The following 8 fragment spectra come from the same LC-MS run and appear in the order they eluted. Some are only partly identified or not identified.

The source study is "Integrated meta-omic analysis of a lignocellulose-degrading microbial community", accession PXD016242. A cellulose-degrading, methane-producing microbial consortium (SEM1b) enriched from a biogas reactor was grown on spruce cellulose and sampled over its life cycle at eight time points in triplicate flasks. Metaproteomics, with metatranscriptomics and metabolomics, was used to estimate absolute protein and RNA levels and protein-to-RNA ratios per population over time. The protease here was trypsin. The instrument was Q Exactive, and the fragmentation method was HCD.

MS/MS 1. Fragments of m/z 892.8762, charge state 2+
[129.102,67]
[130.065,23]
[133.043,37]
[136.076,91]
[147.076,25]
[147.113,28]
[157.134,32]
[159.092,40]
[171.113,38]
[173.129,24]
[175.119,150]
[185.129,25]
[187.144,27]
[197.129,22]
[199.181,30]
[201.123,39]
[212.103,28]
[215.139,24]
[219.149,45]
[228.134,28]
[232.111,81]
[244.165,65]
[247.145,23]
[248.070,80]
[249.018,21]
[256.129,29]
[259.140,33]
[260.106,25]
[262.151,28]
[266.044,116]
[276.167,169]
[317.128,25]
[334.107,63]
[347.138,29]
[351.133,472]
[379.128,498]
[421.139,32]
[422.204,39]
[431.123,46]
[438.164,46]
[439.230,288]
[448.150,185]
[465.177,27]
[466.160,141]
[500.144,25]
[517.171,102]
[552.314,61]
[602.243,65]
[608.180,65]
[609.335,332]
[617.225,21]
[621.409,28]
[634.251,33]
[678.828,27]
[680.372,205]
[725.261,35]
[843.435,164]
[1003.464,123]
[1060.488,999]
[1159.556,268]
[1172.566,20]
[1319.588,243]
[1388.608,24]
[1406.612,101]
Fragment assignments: 175.119 (y1), 276.167 (y2), 439.230 (y3), 552.314 (y4), 609.335 (y5), 680.372 (y6), 843.435 (y7), 1003.464 (y8), 1060.488 (y9), 1159.556 (y10), 1319.588 (y11), 1406.612 (y12), 266.044 (b2), 379.128 (b3), 466.160 (b4), 725.261 (b6), 259.140 (y2-NH3), 422.204 (y3-NH3), 1388.608 (y12-H2O), 249.018 (b2-NH3), 448.150 (b4-H2O), 608.180 (b5-H2O), 351.133 (a3), 438.164 (a4), 171.113 (internal-GL), 173.129 (internal-LS-CO), 201.123 (internal-LS), 228.134 (internal-NL), 232.111 (internal-C(+57.02)V-CO), 248.070 (internal-SC(+57.02)), 260.106 (internal-C(+57.02)V), 317.128 (internal-C(+57.02)VG), 347.138 (internal-SC(+57.02)V), 133.043 (imm. C(cam)), 136.076 (imm. Y)
Match: C(+47.98)NLSC(+57.02)VGC(+57.02)YAGLYTR (0.85); else something unlisted (0.15)
Bonds covered: 13 of 14
Taxon: Coprothermobacter proteolyticus

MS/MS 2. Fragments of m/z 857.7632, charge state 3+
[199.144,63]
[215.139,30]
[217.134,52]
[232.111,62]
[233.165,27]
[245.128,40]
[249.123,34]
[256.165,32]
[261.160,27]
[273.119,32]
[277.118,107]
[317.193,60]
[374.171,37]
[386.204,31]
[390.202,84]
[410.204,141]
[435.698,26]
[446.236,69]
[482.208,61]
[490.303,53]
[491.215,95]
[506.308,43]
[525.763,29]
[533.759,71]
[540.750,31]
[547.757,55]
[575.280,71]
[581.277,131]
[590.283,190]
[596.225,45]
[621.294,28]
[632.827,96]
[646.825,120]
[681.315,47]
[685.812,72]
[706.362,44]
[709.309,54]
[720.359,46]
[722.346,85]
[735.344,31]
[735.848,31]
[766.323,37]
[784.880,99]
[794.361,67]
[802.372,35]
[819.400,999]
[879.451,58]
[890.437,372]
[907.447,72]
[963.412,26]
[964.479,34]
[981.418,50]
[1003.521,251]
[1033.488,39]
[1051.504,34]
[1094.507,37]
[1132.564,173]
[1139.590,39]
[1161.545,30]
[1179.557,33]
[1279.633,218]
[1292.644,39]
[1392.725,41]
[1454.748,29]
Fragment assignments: 317.193 (y3), 446.236 (y4), 575.280 (y5), 722.346 (y6), 819.400 (y7), 410.204 (y7^2+), 890.437 (y8), 1003.521 (y9), 1132.564 (y10), 1279.633 (y11), 1392.725 (y12), 1033.488 (y18^2+), 199.144 (b2), 256.165 (b3), 506.308 (b5), 794.361 (b7), 907.447 (b8), 1051.504 (b10), 1179.557 (b11), 590.283 (b11^2+), 1292.644 (b12), 646.825 (b12^2+), 720.359 (b13^2+), 784.880 (b14^2+), 802.372 (y7-NH3), 1161.545 (b11-H2O), 581.277 (b11-H2O^2+), 879.451 (a8), 217.134 (internal-PF-CO), 233.165 (internal-IF-CO), 245.128 (internal-PF), 249.123 (internal-FE-CO), 261.160 (internal-IF), 273.119 (internal-GSQ), 277.118 (internal-FE), 374.171 (internal-PFE), 386.204 (internal-IGSQ), 390.202 (internal-IFE)
Match: VVGLHC(+47.98)HIGSQIFELAPFEEAAR (0.85); else something unlisted (0.15)
Bonds covered: 16 of 22
Taxon: Acetivibrio thermocellus

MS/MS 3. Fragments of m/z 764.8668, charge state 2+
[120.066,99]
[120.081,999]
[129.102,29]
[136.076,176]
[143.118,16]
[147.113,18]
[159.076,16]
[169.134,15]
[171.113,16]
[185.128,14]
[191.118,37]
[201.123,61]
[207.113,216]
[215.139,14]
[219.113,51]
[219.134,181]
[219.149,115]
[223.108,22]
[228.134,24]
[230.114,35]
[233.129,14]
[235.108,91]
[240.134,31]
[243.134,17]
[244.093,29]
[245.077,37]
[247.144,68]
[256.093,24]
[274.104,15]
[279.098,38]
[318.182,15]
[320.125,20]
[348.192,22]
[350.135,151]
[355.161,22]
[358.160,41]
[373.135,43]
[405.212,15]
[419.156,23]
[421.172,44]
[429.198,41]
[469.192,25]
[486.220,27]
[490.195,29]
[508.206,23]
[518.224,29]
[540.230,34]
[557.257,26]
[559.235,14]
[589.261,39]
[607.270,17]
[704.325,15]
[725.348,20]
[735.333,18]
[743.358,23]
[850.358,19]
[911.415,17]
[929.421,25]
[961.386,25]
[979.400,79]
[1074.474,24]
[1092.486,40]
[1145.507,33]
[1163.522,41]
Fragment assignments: 120.066 (y1), 219.134 (y2), 235.108 (b2), 350.135 (b3), 421.172 (b4), 508.206 (b5), 607.270 (b6), 735.333 (b7), 850.358 (b8), 979.400 (b9), 1092.486 (b10), 1163.522 (b11), 201.123 (y2-H2O), 348.192 (y3-H2O), 490.195 (b5-H2O), 589.261 (b6-H2O), 961.386 (b9-H2O), 1074.474 (b10-H2O), 1145.507 (b11-H2O), 207.113 (a2), 159.076 (internal-AS), 185.128 (internal-LA), 191.118 (internal-AF-CO), 215.139 (internal-EL-CO), 219.113 (internal-AF), 219.149 (internal-FV-CO), 228.134 (internal-VQ), 243.134 (internal-EL), 244.093 (internal-QD), 245.077 (internal-DE), 247.144 (internal-FV), 256.093 (internal-DAS-H2O), 274.104 (internal-DAS), 279.098 (internal-YD), 318.182 (internal-AFV), 358.160 (internal-DEL), 373.135 (internal-QDE), 429.198 (internal-DELA), 486.220 (internal-QDEL), 120.081 (imm. F), 136.076 (imm. Y)
Match: AYDASVQDELAFVT (0.99)
Bonds covered: 12 of 13
Taxon: Acetivibrio thermocellus

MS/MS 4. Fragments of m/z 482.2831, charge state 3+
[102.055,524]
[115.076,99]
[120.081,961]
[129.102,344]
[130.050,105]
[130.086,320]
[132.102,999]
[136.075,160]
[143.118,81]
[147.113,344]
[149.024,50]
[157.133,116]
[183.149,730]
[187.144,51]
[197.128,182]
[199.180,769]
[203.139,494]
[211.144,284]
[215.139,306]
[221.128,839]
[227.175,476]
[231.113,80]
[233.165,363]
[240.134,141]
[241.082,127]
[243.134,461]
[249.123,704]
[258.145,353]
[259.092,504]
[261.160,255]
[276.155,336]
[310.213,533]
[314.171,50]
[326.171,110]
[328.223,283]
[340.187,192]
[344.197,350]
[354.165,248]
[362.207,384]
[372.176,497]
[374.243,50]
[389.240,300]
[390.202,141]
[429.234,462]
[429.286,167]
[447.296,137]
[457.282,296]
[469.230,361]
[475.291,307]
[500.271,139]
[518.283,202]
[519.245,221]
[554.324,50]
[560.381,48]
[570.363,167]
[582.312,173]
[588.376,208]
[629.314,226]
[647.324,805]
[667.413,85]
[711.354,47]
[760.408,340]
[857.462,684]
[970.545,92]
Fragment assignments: no ion series assigned
Match: unidentified

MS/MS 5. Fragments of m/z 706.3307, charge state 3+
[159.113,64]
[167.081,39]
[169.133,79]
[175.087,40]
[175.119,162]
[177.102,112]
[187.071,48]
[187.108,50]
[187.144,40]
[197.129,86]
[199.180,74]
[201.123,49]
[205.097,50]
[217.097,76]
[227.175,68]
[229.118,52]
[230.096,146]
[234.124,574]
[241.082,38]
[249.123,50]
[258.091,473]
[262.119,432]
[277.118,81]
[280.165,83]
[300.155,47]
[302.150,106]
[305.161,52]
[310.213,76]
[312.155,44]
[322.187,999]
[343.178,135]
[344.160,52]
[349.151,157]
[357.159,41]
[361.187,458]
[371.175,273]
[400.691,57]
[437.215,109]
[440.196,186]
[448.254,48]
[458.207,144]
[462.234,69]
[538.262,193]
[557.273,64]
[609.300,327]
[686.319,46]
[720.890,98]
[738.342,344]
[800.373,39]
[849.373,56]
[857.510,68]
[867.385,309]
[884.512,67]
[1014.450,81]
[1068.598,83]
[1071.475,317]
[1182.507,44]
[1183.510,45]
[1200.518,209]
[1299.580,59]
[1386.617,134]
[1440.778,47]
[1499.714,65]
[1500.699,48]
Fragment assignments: no ion series assigned
Match: unassigned

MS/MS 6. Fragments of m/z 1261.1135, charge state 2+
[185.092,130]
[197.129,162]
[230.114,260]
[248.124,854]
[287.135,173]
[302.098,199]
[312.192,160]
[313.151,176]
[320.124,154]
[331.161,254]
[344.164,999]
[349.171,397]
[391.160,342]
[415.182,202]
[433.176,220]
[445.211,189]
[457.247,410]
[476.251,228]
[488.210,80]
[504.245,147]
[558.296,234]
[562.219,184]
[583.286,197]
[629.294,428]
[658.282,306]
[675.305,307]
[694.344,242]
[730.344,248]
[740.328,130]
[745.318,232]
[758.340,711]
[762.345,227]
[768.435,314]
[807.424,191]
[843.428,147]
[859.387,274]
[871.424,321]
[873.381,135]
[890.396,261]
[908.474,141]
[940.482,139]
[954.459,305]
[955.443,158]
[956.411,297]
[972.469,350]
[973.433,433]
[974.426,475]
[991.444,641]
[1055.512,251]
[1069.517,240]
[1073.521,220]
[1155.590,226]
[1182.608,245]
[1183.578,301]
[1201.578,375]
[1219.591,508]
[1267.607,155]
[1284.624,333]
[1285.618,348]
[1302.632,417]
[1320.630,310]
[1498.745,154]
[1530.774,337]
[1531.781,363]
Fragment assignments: 248.124 (y2), 349.171 (y3), 1219.591 (y11), 1320.630 (y12), 1530.774 (y14), 391.160 (b4), 504.245 (b5), 675.305 (b7), 762.345 (b8), 890.396 (b9), 991.444 (b10), 1201.578 (b12), 1302.632 (b13), 1498.745 (b15), 230.114 (y2-H2O), 331.161 (y3-H2O), 1155.590 (y11-CH4SO), 658.282 (b7-NH3), 745.318 (b8-NH3), 873.381 (b9-NH3), 973.433 (b10-H2O), 974.426 (b10-NH3), 1183.578 (b12-H2O), 1284.624 (b13-H2O), 1285.618 (b13-NH3), 476.251 (a5), 197.129 (internal-PV), 302.098 (internal-GDE), 312.192 (internal-TPI), 320.124 (internal-GFD), 344.164 (internal-PVM(+15.99)), 415.182 (internal-IGDE), 433.176 (internal-M(+15.99)IGD), 445.211 (internal-TPVM(+15.99)), 457.247 (internal-PVM(+15.99)I), 629.294 (internal-PVM(+15.99)IGD), 1531.781 (y14 isotope)
Match: AGFDLGNSQTPITPVM(+15.99)IGDEITTQ (0.90)
Bonds covered: 11 of 23
Taxon: Coprothermobacter proteolyticus

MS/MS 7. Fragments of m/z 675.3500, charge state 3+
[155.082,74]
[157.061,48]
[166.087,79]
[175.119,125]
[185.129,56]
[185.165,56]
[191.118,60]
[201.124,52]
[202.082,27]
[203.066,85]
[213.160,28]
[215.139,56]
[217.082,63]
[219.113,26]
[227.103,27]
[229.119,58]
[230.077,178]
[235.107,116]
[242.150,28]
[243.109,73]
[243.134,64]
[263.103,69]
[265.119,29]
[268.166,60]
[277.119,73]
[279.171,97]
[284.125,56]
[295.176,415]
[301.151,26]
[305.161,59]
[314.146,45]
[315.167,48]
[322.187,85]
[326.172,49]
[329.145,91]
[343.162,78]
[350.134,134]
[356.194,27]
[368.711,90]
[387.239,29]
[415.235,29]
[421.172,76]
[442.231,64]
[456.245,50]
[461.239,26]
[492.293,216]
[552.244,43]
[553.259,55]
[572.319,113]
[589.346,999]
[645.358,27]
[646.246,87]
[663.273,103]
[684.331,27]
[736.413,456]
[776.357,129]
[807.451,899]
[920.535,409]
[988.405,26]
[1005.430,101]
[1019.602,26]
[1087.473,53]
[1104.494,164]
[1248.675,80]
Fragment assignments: 175.119 (y1), 322.187 (y2), 492.293 (y4), 589.346 (y5), 295.176 (y5^2+), 736.413 (y6), 368.711 (y6^2+), 807.451 (y7), 920.535 (y8), 1019.602 (y9), 1248.675 (y11), 203.066 (b2), 350.134 (b3), 421.172 (b4), 663.273 (b6), 776.357 (b7), 1005.430 (b9), 1104.494 (b10), 305.161 (y2-NH3), 572.319 (y5-NH3), 646.246 (b6-NH3), 988.405 (b9-NH3), 1087.473 (b10-NH3), 155.082 (internal-PG), 185.129 (internal-LA), 185.165 (internal-VL-CO), 191.118 (internal-FA-CO), 201.124 (internal-IN(+0.98)-CO), 202.082 (internal-N(+0.98)N-CO), 213.160 (internal-VL), 219.113 (internal-FA), 229.119 (internal-IN(+0.98)), 230.077 (internal-N(+0.98)N), 235.107 (internal-DF-CO), 242.150 (internal-QI), 243.109 (internal-NQ), 263.103 (internal-DF), 268.166 (internal-PGI), 314.146 (internal-ANQ), 329.145 (internal-N(+0.98)NV), 343.162 (internal-IN(+0.98)N), 356.194 (internal-NQI), 415.235 (internal-FPGI), 442.231 (internal-IN(+0.98)NV)
Match: SDFANQIN(+0.98)NVLAFPGIFR (0.65); else SDFANQINN(+0.98)VLAFPGIFR (0.35)
The doubt is over which residue is modified.
Taxon: Thermoclostridium stercorarium

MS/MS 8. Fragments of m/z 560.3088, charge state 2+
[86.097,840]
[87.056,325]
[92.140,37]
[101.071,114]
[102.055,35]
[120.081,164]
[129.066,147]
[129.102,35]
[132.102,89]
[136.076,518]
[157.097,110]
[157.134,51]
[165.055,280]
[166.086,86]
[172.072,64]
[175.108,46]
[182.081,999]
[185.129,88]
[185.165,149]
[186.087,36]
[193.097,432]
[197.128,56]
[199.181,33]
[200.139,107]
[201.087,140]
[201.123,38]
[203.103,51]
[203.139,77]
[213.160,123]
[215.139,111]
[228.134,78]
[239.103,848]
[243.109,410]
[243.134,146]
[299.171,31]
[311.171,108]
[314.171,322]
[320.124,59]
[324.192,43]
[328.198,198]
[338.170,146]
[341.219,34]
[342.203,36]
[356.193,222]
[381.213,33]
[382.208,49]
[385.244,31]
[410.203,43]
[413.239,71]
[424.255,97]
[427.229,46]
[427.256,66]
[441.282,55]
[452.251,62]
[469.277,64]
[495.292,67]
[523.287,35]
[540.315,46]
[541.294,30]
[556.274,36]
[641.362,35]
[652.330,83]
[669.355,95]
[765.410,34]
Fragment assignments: 182.081 (y1), 239.103 (y2), 338.170 (y3), 129.066 (b2), 243.109 (b3), 356.193 (b4), 469.277 (b5), 540.315 (b6), 669.355 (b7), 452.251 (b5-NH3), 523.287 (b6-NH3), 652.330 (b7-NH3), 765.410 (b8-NH3), 101.071 (a2), 328.198 (a4), 441.282 (a5), 641.362 (a7), 129.102 (internal-VG-CO), 157.097 (internal-VG), 157.134 (internal-LA-CO), 185.129 (internal-LA), 185.165 (internal-IV-CO), 186.087 (internal-AN), 200.139 (internal-NI-CO), 201.087 (internal-AE), 213.160 (internal-IV), 215.139 (internal-EI-CO), 228.134 (internal-NI), 243.134 (internal-EI), 299.171 (internal-ANI), 314.171 (internal-LAE), 324.192 (internal-EIV-H2O), 341.219 (internal-NIL), 342.203 (internal-EIV), 413.239 (internal-AEIV), 427.256 (internal-ILAE), 86.097 (imm. L/I), 87.056 (imm. N), 102.055 (imm. E), 136.076 (imm. Y)
Match: GANILAEIVGY (0.99)
Bonds covered: 9 of 10
Taxon: Acetivibrio thermocellus